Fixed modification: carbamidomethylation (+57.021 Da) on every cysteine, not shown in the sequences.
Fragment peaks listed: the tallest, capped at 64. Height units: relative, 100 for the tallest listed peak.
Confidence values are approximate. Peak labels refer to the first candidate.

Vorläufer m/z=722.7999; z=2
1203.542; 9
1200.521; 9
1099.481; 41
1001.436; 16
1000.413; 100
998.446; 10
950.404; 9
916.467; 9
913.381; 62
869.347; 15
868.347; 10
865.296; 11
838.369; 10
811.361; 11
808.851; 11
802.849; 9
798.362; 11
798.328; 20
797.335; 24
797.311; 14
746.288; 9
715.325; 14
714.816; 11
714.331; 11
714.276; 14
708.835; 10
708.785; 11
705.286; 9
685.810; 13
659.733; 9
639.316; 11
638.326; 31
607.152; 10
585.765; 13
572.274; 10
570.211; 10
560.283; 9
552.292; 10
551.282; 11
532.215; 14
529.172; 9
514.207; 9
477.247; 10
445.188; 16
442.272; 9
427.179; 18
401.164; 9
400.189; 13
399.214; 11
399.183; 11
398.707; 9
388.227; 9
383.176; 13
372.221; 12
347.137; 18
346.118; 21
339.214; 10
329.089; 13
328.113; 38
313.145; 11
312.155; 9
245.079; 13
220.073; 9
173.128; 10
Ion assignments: 638.326 is y6; 798.362 is y7 +C; 913.381 is y8 +D; 1000.413 is y9 +S; 1099.481 is y10 +V; 1200.521 is y11 +T; 245.079 is b2 +DE; 445.188 is b4 +TV; 532.215 is b5 +S; 328.113 is b3-H2O; 427.179 is b4-H2O; 514.207 is b5-H2O
Candidate: DETVSDCSPHIAN
Assignment confidence: firm
Mods: only the fixed ones; Mass error: -5.8 ppm; Backbone bonds with an ion: 6 of 12; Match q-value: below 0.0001; From protein: F-actin-capping protein subunit beta (CAPZB, P47756); Position in protein: 200-212; Precursor neutral mass: 1443.585 Da; Order taken from the database: D1-E2, S8-N13

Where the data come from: Sample: Homo sapiens. Experimental condition: material: esophagogastric junction tissue. Digest: trypsin. Instrument: autoflex.